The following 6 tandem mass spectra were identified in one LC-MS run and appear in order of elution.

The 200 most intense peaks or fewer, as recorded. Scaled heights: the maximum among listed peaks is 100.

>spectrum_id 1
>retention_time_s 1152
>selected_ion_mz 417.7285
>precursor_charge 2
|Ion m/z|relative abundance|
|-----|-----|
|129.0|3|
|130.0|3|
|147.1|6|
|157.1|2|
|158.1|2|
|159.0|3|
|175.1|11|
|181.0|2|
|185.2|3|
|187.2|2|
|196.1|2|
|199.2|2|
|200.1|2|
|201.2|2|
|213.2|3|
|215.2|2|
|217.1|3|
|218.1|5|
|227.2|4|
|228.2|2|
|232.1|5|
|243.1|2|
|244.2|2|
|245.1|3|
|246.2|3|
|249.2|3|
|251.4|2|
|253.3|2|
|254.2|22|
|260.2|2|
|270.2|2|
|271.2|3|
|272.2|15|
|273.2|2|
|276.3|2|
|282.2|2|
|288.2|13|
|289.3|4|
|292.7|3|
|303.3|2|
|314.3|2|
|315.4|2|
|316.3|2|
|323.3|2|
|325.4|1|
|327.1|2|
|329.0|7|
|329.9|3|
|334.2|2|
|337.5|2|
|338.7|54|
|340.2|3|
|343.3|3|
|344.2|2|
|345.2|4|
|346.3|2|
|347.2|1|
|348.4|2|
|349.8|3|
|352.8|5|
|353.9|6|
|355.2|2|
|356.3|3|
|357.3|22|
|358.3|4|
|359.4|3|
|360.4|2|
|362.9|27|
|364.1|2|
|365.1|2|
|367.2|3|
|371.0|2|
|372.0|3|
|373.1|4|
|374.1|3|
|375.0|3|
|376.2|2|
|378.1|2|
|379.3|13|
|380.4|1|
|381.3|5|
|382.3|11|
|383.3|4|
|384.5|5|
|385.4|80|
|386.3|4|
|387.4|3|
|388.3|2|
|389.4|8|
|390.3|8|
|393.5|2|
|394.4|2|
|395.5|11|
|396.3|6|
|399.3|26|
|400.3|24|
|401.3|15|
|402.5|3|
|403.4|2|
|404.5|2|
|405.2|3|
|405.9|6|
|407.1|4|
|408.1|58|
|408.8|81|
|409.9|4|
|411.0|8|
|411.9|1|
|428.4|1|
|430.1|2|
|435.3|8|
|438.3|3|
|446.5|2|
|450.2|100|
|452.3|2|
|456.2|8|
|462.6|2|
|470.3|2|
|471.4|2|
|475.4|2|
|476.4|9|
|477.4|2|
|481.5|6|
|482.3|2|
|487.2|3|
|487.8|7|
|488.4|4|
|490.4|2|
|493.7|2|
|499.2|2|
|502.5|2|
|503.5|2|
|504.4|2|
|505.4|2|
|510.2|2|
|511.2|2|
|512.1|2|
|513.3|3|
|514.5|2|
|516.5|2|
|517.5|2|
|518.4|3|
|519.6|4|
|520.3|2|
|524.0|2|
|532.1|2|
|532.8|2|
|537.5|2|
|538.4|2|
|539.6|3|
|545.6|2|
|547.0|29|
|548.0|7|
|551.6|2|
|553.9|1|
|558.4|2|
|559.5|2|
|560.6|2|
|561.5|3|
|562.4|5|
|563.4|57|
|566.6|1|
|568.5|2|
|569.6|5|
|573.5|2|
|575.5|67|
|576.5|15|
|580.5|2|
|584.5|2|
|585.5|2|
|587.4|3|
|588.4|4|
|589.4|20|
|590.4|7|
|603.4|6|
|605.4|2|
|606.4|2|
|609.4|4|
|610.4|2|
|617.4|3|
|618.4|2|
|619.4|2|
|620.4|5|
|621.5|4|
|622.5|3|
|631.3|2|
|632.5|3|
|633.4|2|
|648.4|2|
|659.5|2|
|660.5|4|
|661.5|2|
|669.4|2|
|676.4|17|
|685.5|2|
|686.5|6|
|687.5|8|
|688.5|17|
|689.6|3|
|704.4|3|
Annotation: 175.1 [y1], 379.3 [y3], 450.2 [y4], 563.4 [y5], 676.4 [y6], 338.7 [y6++], 382.3 [y7++], 272.2 [b3], 385.4 [b4], 456.2 [b5], 603.4 [b6], 254.2 [b3-H2O], 438.3 [b5-H2O], 357.3 [a4], 408.8 [precursor-H2O++], 380.4 [y3 M+1], 386.3 [b4 M+1]
Possible sequences:
1. ASLIAM[Oxidation]GR | 0.99
Mods: oxidation on M6; Matched intensity: 38%; Backbone bonds with an ion: 7 of 7; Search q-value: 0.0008

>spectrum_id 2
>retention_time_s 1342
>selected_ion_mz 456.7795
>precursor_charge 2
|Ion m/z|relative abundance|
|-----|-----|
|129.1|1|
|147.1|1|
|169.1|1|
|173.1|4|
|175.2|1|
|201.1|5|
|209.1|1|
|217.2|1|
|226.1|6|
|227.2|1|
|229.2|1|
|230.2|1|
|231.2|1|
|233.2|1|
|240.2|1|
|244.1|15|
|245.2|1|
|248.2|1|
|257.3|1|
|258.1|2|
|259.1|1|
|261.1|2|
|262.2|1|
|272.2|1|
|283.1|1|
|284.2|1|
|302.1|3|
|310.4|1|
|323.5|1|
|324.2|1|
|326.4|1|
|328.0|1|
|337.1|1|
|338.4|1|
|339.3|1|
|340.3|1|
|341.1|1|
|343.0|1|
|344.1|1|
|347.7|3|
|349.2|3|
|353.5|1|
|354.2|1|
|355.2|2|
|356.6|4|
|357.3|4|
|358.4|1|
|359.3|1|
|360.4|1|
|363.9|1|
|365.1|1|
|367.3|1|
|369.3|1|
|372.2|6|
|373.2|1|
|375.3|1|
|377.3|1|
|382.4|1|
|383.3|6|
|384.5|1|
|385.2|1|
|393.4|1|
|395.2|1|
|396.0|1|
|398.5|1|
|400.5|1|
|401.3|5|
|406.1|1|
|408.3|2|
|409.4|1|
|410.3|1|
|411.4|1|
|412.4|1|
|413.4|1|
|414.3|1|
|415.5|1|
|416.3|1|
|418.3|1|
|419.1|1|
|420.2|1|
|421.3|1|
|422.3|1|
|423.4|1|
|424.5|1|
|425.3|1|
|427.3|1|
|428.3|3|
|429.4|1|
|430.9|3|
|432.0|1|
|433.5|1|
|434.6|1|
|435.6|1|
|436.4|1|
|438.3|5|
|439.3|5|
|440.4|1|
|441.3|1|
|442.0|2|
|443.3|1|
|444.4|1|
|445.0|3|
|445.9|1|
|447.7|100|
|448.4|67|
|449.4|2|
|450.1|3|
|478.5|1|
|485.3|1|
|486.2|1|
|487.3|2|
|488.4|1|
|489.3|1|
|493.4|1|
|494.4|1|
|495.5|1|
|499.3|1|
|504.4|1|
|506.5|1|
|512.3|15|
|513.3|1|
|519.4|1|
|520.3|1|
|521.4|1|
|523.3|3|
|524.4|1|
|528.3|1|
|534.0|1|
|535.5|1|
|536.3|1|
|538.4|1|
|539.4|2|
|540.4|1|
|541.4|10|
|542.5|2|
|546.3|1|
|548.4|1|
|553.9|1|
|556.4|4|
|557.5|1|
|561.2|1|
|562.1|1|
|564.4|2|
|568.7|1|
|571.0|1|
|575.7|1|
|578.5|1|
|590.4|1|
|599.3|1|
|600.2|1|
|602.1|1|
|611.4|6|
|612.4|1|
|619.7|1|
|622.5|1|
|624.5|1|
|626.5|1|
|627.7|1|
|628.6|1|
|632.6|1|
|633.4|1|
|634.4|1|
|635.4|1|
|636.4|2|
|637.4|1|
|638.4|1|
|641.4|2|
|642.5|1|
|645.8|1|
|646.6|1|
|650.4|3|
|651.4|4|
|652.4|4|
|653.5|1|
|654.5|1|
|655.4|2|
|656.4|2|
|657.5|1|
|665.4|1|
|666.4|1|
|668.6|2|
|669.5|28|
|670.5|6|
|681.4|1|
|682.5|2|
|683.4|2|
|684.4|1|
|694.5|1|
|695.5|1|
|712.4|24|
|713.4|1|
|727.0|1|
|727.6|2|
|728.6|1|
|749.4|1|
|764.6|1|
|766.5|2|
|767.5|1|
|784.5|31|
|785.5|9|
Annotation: 244.1 [y2], 357.3 [y3], 428.3 [y4], 541.4 [y5], 727.6 [y7], 784.5 [y8], 372.2 [b4], 556.4 [b6], 669.5 [b7], 226.1 [y2-H2O], 651.4 [b7-H2O], 652.4 [b7-NH3], 447.7 [precursor-H2O++], 358.4 [y3 M+1], 373.2 [b4 M+1], 542.5 [y5 M+1], 557.5 [b6 M+1], 653.5 [b7-NH3 M+1], 670.5 [b7 M+1], 728.6 [y7 M+1], 785.5 [y8 M+1]
Possible sequences:
1. KGADLALPK | 0.99
Mods: none; Matched intensity: 44%; Backbone bonds with an ion: 6 of 8; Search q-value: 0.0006

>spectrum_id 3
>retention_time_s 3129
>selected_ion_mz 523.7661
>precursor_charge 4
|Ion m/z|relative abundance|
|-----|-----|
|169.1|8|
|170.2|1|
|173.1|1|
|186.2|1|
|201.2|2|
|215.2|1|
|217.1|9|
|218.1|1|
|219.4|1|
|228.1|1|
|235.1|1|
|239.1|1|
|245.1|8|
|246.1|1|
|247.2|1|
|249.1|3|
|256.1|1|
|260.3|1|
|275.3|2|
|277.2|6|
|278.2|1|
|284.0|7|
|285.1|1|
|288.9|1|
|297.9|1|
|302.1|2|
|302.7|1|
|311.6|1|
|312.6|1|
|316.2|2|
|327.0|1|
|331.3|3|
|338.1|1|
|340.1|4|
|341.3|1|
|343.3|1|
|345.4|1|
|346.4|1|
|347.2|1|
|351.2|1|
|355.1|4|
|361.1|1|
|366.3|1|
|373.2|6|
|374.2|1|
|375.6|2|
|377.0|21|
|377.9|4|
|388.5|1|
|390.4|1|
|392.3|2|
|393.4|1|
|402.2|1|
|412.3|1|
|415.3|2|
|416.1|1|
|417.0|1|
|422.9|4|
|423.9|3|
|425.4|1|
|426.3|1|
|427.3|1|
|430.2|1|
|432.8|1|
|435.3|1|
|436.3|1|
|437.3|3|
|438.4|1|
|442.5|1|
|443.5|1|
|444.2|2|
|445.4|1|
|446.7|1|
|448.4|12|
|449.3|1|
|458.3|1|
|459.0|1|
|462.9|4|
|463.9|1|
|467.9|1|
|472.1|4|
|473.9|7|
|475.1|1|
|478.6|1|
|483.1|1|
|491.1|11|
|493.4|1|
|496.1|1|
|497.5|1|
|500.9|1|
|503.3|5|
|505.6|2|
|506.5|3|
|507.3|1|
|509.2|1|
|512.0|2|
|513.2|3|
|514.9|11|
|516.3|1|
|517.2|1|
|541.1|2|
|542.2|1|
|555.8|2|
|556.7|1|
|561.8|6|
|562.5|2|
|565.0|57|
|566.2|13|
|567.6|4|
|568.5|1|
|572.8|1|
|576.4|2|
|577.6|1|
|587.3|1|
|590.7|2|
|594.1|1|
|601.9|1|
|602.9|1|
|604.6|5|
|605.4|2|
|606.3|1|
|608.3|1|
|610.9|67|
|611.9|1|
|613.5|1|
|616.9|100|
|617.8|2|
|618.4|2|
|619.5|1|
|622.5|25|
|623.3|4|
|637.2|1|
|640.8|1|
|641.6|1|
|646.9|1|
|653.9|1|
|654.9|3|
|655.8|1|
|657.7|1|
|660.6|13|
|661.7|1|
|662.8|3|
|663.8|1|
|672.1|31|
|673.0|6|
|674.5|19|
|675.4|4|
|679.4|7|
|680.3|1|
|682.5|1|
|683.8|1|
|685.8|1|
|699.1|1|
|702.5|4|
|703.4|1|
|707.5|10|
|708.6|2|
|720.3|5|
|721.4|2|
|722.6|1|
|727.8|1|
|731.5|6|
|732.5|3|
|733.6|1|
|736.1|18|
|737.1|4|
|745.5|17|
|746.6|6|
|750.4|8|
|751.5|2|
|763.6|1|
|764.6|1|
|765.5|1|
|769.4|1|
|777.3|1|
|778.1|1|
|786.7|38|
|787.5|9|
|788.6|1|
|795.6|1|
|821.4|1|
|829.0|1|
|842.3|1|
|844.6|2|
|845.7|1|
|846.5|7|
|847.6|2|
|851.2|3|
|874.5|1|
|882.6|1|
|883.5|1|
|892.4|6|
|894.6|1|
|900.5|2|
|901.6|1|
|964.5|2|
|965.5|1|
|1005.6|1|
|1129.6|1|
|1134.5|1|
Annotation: 565.0 [y9++], 377.0 [y9+++], 672.1 [y11++], 707.5 [y12++], 736.1 [y13++], 491.1 [y13+++], 786.7 [y14++], 851.2 [y15++], 616.9 [y16+++], 660.6 [y17+++], 245.1 [b2], 392.3 [b3], 679.4 [b6], 750.4 [b7], 610.9 [y16-H2O+++], 503.3 [b4-H2O], 217.1 [a2], 622.5 [y10++ or b5], 680.3 [b6 M+1], 751.5 [b7 M+1]
Possible sequences:
1. LMFETGAVDPHVIDEYKK | 0.99
Mods: none; Matched intensity: 55%; Backbone bonds with an ion: 8 of 17; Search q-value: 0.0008

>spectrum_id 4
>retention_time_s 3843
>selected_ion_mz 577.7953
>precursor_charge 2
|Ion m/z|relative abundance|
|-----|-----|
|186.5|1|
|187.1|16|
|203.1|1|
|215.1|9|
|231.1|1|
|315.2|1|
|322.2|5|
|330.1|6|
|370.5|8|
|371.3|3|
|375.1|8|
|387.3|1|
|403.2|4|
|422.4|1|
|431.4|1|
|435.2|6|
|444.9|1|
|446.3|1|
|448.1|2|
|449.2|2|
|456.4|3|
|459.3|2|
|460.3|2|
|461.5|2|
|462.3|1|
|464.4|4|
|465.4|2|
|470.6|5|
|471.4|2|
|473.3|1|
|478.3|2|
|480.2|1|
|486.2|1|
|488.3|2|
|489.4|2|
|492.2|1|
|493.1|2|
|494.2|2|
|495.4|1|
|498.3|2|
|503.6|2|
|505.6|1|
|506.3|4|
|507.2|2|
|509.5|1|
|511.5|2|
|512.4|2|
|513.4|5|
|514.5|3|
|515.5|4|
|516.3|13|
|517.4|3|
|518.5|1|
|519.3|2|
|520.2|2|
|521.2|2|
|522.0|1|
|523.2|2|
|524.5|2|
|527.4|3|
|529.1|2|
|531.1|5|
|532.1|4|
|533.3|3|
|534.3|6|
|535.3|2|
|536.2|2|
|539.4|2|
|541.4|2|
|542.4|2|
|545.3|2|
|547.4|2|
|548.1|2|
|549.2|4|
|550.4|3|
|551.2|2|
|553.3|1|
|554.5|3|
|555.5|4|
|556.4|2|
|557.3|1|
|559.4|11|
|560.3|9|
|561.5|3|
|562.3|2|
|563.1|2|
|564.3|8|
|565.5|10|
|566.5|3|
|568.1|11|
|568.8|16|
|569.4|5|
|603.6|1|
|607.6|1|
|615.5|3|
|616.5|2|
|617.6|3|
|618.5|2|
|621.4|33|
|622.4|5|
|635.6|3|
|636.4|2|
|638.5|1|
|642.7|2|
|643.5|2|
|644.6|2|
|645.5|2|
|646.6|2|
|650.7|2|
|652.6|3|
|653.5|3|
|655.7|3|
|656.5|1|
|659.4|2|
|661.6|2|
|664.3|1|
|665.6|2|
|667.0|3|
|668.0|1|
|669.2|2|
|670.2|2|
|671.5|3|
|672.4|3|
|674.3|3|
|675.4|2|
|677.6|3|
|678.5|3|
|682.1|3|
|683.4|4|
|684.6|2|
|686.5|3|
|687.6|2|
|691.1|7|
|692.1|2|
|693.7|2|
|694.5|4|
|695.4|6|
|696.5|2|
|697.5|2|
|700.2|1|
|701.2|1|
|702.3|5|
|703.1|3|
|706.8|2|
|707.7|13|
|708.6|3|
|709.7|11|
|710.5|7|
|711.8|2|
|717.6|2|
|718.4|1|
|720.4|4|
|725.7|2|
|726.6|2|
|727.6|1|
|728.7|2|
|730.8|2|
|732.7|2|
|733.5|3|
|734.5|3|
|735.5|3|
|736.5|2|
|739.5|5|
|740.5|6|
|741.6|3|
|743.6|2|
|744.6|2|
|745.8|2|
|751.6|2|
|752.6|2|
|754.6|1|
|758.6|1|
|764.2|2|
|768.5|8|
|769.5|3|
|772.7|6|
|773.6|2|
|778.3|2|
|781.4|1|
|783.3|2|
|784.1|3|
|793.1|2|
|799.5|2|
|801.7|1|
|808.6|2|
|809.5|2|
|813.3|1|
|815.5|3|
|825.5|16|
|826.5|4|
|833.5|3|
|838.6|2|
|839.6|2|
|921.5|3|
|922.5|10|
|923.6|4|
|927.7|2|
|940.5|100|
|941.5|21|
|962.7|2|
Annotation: 322.2 [y2], 564.3 [y4], 621.4 [y5], 768.5 [y6], 825.5 [y7], 940.5 [y8], 215.1 [b2], 330.1 [b3], 534.3 [b5], 720.4 [b7], 922.5 [y8-H2O], 516.3 [b5-H2O], 187.1 [a2], 568.8 [precursor-H2O++], 517.4 [b5-H2O M+1], 535.3 [b5 M+1], 622.4 [y5 M+1], 769.5 [y6 M+1], 826.5 [y7 M+1], 923.6 [y8-H2O M+1], 941.5 [y8 M+1]
Possible sequences:
1. TIDGFGELFR | 0.99
Mods: none; Matched intensity: 37%; Backbone bonds with an ion: 7 of 9; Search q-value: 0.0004

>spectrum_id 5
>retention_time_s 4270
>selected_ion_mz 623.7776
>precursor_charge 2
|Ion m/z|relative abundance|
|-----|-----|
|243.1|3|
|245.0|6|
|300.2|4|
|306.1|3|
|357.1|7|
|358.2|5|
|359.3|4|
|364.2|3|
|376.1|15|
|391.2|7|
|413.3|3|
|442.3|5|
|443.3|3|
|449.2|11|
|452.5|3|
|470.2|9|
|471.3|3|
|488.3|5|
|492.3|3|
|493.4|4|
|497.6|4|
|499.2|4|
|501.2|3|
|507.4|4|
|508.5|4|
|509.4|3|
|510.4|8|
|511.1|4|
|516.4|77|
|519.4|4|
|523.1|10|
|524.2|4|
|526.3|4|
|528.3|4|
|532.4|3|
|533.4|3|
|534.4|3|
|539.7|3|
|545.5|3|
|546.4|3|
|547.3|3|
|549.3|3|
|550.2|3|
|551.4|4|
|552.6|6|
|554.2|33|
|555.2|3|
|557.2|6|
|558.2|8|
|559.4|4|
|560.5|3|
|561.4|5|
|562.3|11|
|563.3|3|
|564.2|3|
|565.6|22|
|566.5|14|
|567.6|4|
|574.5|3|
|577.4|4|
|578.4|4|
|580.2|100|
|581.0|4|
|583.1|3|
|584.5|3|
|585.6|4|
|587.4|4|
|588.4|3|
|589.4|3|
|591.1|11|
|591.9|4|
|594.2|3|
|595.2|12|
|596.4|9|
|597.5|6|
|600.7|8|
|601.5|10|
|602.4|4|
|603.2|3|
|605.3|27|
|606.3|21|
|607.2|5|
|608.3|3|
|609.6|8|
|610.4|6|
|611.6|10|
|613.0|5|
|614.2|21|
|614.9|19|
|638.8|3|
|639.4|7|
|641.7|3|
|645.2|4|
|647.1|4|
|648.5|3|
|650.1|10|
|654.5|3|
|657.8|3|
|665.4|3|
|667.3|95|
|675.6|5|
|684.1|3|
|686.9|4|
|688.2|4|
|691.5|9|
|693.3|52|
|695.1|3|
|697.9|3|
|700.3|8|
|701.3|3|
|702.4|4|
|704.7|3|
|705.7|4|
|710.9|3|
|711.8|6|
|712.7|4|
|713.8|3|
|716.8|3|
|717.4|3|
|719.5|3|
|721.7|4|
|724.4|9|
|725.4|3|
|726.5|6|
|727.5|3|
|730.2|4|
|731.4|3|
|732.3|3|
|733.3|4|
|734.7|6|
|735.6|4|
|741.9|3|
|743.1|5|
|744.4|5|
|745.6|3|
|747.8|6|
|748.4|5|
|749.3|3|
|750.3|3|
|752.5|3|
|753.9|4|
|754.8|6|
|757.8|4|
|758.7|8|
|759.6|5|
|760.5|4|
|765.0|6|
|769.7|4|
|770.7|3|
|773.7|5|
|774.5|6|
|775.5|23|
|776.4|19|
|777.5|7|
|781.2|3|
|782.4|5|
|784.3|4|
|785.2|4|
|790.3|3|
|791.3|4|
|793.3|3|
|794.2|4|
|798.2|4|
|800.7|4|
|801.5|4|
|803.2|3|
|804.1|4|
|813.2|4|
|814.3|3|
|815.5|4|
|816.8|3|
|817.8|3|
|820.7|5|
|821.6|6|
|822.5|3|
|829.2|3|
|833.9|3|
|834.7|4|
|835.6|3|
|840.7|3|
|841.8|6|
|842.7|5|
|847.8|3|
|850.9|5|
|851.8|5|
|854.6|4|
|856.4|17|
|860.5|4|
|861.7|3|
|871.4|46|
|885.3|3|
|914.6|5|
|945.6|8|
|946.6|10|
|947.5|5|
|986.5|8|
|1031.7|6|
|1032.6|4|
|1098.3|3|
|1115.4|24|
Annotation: 376.1 [y3], 523.1 [y4], 580.2 [y5], 693.3 [y6], 856.4 [y7], 391.2 [b3], 554.2 [b4], 667.3 [b5], 724.4 [b6], 871.4 [b7], 986.5 [b8], 562.3 [y5-H2O], 245.0 [b2-H2O], 1115.4 [b9 or y9], 614.9 [precursor-H2O++], 524.2 [y4 M+1], 555.2 [b4 M+1], 563.3 [y5-H2O M+1], 581.0 [y5 M+1], 725.4 [b6 M+1]
Possible sequences:
1. MMQYIGFDEI | 0.99
Mods: none; Matched intensity: 32%; Backbone bonds with an ion: 6 of 9; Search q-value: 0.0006

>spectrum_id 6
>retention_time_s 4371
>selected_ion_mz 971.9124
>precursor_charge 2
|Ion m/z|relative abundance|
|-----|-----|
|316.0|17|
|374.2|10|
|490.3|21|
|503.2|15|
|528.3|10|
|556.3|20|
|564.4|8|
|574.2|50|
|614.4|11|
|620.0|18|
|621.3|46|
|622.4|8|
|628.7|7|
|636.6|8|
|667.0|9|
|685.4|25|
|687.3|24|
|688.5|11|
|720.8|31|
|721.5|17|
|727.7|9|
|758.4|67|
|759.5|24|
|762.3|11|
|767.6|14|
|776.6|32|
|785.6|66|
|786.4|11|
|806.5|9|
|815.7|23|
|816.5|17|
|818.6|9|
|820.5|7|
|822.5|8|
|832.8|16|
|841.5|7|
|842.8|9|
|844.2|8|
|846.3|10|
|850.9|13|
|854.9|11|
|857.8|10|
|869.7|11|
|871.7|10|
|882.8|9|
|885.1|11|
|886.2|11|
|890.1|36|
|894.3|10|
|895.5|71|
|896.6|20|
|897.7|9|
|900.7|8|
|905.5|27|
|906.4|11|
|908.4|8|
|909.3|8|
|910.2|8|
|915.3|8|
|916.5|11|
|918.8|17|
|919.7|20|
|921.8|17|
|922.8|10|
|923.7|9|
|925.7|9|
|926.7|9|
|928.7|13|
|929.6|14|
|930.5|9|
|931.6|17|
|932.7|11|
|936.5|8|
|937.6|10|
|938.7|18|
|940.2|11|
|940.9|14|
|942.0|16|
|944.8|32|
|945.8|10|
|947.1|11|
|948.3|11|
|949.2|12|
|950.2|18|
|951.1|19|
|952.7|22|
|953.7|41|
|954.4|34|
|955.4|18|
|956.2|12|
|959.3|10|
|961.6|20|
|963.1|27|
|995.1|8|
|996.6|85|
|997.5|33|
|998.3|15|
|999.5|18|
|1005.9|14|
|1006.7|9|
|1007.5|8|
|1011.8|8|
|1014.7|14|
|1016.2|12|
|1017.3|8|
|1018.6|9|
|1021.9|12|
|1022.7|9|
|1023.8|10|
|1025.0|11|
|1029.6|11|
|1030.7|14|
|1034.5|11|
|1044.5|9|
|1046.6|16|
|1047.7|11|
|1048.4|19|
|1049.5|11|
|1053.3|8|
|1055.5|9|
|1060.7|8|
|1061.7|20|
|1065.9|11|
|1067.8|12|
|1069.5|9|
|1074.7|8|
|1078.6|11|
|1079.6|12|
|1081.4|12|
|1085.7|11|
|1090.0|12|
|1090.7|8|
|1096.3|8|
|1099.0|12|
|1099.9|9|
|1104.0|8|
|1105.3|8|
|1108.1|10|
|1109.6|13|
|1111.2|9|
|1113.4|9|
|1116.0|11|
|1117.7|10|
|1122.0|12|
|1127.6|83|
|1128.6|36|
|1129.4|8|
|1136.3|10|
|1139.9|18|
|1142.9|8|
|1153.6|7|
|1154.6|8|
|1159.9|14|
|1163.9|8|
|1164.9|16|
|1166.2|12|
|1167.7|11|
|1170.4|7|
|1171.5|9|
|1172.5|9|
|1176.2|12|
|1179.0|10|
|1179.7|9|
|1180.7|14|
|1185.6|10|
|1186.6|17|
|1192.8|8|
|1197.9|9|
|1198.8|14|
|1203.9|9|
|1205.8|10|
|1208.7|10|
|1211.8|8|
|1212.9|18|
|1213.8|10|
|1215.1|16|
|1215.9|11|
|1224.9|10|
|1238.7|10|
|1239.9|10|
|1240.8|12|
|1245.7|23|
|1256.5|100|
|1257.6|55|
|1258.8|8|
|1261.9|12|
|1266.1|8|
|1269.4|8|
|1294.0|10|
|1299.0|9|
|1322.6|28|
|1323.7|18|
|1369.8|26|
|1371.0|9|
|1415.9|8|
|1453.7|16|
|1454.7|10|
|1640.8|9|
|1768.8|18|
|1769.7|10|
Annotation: 490.3 [y3], 621.3 [y4], 758.4 [y5], 895.5 [y6], 996.6 [y7], 1127.6 [y8], 564.4 [y8++], 1256.5 [y9], 628.7 [y9++], 1369.8 [y10], 720.8 [y11++], 785.6 [y12++], 374.2 [b3], 503.2 [b4], 574.2 [b5], 687.3 [b6], 1185.6 [b10], 1322.6 [b11], 1453.7 [b12], 820.5 [b13++], 1768.8 [b14], 776.6 [y12-H2O++], 556.3 [b5-H2O], 963.1 [precursor-H2O++], 622.4 [y4 M+1], 688.5 [b6 M+1], 759.5 [y5 M+1], 896.6 [y6 M+1], 997.5 [y7 M+1], 1128.6 [y8 M+1], 1257.6 [y9 M+1], 1323.7 [b11 M+1], 1454.7 [b12 M+1], 1769.7 [b14 M+1]
Possible sequences:
1. [Gln->pyro-Glu]-QFDEAIEMTHHMWER | 0.99
Mods: cyclisation to pyroglutamate on the N-terminus; Matched intensity: 35%; Backbone bonds with an ion: 12 of 14; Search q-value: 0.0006

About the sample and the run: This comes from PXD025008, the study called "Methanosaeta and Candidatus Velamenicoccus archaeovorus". Experimental condition: run type: fraction series; organism: Methanosaeta and Candidatus Velamenicoccus archaeovorus (enrichment culture); material: cells; medium: methanogenic medium with limonene as carbon source; fraction: gel slice 10. The proteins were cleaved with trypsin. Mass spectrometer: LTQ Orbitrap Velos. Fragmentation method: CID. Fragment m/z values are accurate only to about 0.5.